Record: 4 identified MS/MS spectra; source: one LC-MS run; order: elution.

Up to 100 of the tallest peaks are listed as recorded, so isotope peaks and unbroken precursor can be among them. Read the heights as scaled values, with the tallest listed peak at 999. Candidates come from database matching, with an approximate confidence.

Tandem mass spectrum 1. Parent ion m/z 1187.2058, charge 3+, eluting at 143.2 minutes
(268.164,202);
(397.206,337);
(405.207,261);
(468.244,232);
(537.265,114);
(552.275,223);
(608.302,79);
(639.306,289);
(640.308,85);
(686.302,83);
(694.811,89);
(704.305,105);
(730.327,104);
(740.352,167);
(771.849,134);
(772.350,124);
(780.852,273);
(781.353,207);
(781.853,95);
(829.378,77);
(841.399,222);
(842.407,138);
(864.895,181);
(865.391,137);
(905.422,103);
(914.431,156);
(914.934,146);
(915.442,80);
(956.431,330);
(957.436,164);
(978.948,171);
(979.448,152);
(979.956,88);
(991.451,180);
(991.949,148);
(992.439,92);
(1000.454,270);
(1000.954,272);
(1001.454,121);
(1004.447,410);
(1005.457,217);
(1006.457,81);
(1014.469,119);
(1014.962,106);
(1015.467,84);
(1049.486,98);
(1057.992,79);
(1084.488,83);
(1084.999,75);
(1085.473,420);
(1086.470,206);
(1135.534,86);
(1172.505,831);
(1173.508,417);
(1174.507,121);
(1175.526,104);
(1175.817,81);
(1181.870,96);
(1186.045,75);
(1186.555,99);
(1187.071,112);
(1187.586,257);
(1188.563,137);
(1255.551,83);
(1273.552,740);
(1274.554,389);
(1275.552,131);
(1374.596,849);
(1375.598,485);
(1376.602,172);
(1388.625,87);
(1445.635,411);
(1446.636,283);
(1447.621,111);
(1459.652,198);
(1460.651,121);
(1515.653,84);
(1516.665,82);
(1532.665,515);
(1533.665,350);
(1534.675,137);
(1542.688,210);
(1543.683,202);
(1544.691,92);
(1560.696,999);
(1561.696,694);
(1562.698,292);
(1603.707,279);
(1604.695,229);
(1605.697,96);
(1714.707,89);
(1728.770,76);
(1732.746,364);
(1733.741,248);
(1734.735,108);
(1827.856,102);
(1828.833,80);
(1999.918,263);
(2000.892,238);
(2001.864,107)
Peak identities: 405.21 is y3 +TER; 552.28 is y4 +F; 639.31 is y5 +S; 740.35 is y6 +T; 841.40 is y7 +T; 956.43 is y8 +D; 1085.47 is y9 +E; 1172.51 is y10 +S; 1273.55 is y11 +T; 1374.60 is y12 +T; 1445.64 is y13 +A; 1532.67 is y14 +S; 1603.71 is y15 +A; 1732.75 is y16 +E; 1999.92 is y19 +PAV; 1000.45 is y19++; 1542.69 is y29++; 704.31 is b7; 1004.45 is b9 +K(+57.02)D; 1388.63 is b13; 694.81 is b13++; 1459.65 is b14 +A; 730.33 is b14++; 1560.70 is b15 +T; 780.85 is b15++; 829.38 is b16++ +P; 1728.77 is b17 +A; 864.90 is b17++; 1827.86 is b18 +V; 914.43 is b18++; 978.95 is b19++ +E; 1014.47 is b20++ +A; 1057.99 is b21++ +S; 1255.55 is y11-H2O; 1515.65 is y14-NH3; 991.45 is y19-H2O++; 686.30 is b7-H2O; 1084.49 is b10-NH3; 771.85 is b15-H2O++; 905.42 is b18-H2O++; 268.16 is internal-PAV; 397.21 is internal-PAVE; 468.24 is internal-PAVEA; 640.31 is y5 13C; 772.35 is b15-H2O++ 13C; 781.35 is b15++ 13C; 781.85 is b15++ 13C2; 842.41 is y7 13C; 865.39 is b17++ 13C; 914.93 is b18++ 13C; 915.44 is b18++ 13C2; 957.44 is y8 13C; 979.45 is b19++ 13C; 979.96 is b19++ 13C2; 991.95 is y19-H2O++ 13C; 1000.95 is y19++ 13C; 1001.45 is y19++ 13C2; 1005.46 is b9 13C; 1006.46 is b9 13C2; 1014.96 is b20++ 13C; 1015.47 is b20++ 13C2; 1086.47 is y9 13C; 1173.51 is y10 13C; 1174.51 is y10 13C2; 1274.55 is y11 13C; 1275.55 is y11 13C2; 1375.60 is y12 13C; 1376.60 is y12 13C2; 1446.64 is y13 13C; 1460.65 is b14 13C; 1516.67 is y14-NH3 13C; 1533.67 is y14 13C; 1534.68 is y14 13C2; 1561.70 is b15 13C; 1562.70 is b15 13C2; 1733.74 is y16 13C; 1734.74 is y16 13C2
Match: SDATTEVK(+57.02)DPATDATPAVEASATTSEDTTSFTER (good, 85%); something unlisted (speculative, 15%)

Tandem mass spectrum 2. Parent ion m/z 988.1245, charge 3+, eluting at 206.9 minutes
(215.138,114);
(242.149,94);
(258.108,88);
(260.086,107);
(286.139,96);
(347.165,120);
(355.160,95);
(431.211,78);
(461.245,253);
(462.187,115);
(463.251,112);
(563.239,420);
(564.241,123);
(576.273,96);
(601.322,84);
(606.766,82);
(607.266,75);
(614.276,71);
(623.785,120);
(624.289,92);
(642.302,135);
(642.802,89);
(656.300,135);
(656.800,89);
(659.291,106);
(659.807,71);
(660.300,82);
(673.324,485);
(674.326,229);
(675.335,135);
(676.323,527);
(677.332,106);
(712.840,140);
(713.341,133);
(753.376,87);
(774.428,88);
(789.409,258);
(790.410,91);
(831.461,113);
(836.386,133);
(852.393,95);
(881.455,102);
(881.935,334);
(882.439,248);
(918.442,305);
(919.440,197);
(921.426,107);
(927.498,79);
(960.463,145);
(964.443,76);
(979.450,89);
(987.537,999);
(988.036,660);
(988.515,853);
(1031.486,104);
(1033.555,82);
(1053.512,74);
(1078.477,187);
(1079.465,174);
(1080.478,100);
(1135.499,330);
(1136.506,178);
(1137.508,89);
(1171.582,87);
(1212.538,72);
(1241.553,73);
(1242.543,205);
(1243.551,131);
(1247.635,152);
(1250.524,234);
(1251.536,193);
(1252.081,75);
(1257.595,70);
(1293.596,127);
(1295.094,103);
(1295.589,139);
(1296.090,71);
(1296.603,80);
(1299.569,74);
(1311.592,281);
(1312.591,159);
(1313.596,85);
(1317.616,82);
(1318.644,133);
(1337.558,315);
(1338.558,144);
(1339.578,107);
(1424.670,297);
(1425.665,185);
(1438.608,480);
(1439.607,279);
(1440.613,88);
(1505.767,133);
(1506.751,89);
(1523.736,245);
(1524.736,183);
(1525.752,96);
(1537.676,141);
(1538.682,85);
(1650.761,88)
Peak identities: 347.17 is y3 +RGD; 462.19 is y4 +D; 563.24 is y5 +T; 676.32 is y6 +L; 789.41 is y7 +I; 918.44 is y8 +E; 1078.48 is y9 +C(+57.02); 1135.50 is y10 +G; 1250.52 is y11 +D; 1337.56 is y12 +S; 1438.61 is y13 +T; 1537.68 is y14 +V; 1650.76 is y15 +L; 1295.09 is y23++; 260.09 is b3 +DGS; 659.29 is b7; 1212.54 is b11; 606.77 is b11++; 1311.59 is b12 +V; 656.30 is b12++; 1424.67 is b13 +L; 712.84 is b13++; 1523.74 is b14 +V; 355.16 is b4-H2O; 1293.60 is b12-H2O; 753.38 is b14-H2O++; 1299.57 is b24-NH3++; 215.14 is internal-LT; 564.24 is y5 13C; 607.27 is b11++ 13C; 656.80 is b12++ 13C; 660.30 is b7 13C; 677.33 is y6 13C; 713.34 is b13++ 13C; 790.41 is y7 13C; 919.44 is y8 13C; 1136.51 is y10 13C; 1137.51 is y10 13C2; 1251.54 is y11 13C; 1295.59 is y23++ 13C; 1296.09 is y23++ 13C2; 1312.59 is b12 13C; 1313.60 is b12 13C2; 1338.56 is y12 13C; 1425.67 is b13 13C; 1439.61 is y13 13C; 1440.61 is y13 13C2; 1524.74 is b14 13C; 1525.75 is b14 13C2; 1538.68 is y14 13C
Match: DGSLSAQWEHTVLVTSDGC(+57.02)EILTDRGD at M+1 (firm, 99%)

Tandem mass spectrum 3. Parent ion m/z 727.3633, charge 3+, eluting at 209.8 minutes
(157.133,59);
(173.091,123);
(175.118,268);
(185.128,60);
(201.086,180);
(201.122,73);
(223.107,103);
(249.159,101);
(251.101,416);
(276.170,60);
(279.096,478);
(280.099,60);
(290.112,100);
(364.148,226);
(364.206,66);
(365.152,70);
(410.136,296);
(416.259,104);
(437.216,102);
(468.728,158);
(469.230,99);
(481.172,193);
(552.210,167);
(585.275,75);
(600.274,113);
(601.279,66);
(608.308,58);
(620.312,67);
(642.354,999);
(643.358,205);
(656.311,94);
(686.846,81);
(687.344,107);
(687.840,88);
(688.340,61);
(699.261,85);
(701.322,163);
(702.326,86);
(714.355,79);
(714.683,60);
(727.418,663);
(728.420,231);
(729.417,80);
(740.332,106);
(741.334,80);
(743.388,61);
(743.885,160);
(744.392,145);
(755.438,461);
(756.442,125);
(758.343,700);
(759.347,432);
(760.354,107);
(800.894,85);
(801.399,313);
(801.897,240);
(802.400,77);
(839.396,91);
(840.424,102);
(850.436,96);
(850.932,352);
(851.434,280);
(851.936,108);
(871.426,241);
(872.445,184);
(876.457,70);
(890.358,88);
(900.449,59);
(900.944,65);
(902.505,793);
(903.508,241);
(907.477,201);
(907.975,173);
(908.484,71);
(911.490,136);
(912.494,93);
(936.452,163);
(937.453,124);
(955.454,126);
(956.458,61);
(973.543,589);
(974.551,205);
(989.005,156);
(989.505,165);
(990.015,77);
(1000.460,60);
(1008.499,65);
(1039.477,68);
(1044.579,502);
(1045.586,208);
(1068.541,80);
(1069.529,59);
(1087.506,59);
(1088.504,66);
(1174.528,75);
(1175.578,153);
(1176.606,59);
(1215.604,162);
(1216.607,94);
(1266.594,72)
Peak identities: 175.12 is y1 +R; 585.28 is y5; 656.31 is y6 +A; 840.42 is y8 +IA; 955.45 is y9 +D; 1068.54 is y10 +L; 1215.60 is y11 +F; 608.31 is y11++; 900.45 is y17++; 251.10 is b2 +YS; 290.11 is b3-H2O; 223.11 is a2; 900.94 is y17++ 13C; 956.46 is y9 13C; 1216.61 is y11 13C
Match: YSGAGADELVFLDIAASHEGR at M+2 (good, 90%)

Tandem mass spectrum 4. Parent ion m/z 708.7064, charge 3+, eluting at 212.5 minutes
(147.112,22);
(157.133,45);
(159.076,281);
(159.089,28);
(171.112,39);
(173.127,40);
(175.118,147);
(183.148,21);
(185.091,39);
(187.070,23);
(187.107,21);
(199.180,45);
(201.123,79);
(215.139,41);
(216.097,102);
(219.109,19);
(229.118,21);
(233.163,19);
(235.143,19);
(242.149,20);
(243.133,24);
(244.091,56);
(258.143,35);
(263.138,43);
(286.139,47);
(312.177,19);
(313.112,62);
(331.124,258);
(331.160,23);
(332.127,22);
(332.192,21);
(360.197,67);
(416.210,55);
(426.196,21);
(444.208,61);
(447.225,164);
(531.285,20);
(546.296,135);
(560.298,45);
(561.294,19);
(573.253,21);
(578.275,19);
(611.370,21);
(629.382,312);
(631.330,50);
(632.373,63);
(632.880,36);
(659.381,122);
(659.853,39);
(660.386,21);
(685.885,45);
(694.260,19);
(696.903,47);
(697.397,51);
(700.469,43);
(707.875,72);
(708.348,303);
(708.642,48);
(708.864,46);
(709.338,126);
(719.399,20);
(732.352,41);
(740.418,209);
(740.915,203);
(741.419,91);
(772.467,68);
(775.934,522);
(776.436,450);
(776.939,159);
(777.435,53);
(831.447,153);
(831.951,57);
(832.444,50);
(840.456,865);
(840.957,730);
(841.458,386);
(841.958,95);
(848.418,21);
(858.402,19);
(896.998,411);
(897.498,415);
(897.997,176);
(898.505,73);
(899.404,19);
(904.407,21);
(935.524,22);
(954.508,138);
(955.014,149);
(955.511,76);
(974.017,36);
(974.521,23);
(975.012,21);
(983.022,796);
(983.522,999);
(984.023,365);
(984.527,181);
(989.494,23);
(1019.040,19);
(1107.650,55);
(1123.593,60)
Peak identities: 175.12 is y1 +R; 700.47 is y6; 1107.65 is y9 +PYF; 696.90 is y11++ +ER; 740.42 is y12++ +S; 775.93 is y13++ +A; 840.46 is y14++ +E; 897.00 is y15++ +I; 954.51 is y16++ +D; 983.02 is y17++ +G; 159.08 is b2 +SA; 216.10 is b3 +G; 331.12 is b4 +D; 444.21 is b5 +I; 573.25 is b6 +E; 831.45 is y14-H2O++; 974.02 is y17-H2O++; 313.11 is b4-H2O; 426.20 is b5-H2O; 416.21 is a5; 173.13 is internal-SL-CO; 201.12 is internal-SL; 215.14 is internal-IE-CO; 229.12 is internal-DI; 243.13 is internal-IE; 244.09 is internal-AGD; 286.14 is internal-GDI; 332.13 is b4 13C; 740.92 is y12++ 13C; 741.42 is y12++ 13C2; 776.44 is y13++ 13C; 776.94 is y13++ 13C2; 777.44 is y13++ 13C3; 831.95 is y14-H2O++ 13C; 840.96 is y14++ 13C; 841.46 is y14++ 13C2; 841.96 is y14++ 13C3; 897.50 is y15++ 13C; 898.00 is y15++ 13C2; 898.51 is y15++ 13C3; 955.01 is y16++ 13C; 955.51 is y16++ 13C2; 974.52 is y17-H2O++ 13C; 983.52 is y17++ 13C; 984.02 is y17++ 13C2; 984.53 is y17++ 13C3
Match: SAGDIEASERPYFSLLLVR at M+1 (firm, 99%)

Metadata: Recorded for this sample: organism: Synechococcus; treatment: cyanophage infection. Digest: trypsin. Instrument: Q Exactive (fragmentation by HCD).